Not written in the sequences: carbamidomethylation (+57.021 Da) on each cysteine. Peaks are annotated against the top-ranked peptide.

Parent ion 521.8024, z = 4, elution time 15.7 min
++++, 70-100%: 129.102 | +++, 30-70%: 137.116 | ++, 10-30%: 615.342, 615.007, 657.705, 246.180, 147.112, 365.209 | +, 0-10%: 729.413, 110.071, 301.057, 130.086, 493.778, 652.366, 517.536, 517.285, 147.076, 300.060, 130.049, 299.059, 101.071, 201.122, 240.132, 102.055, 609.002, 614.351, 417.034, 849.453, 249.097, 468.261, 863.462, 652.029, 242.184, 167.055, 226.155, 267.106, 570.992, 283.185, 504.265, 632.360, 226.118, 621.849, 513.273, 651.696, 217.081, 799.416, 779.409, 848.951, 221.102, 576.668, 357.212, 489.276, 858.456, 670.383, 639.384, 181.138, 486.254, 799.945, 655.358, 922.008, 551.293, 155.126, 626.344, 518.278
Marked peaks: y1 147.112, y2 246.180, y4 504.265, y5 632.360, y6 729.413, y6++ 365.209, y7 858.456, y8++ 493.778, y9++ 551.293, y10++ 615.342, y14+++ 576.668, y15++ 922.008, y15+++ 615.007, y16+++ 657.705, b2 242.184, b3 357.212, b4 486.254, b5 614.351, y1-H2O 129.102, y1-NH3 130.086, y11-H2O++ 670.383, Imm-E 102.055
Putative peptide: IKDEKIKKDKEPKEEVK
Probability: 99%
Mods: none
Molecular formula: C92H162N24O30
Monoisotopic mass: 2083.1889 Da
Intensity explained: 58%
Protein match: Caldesmon (CALD1, Q05682)
Location: 463-479
Measured neutral mass: 2083.180 Da

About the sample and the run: Sample organism: Homo sapiens. Recorded for this sample: material: cell lysate; method: SILAC, Q Exactive; silac pair: MCF-10A vs MCF-7. The method of fragmentation was HCD.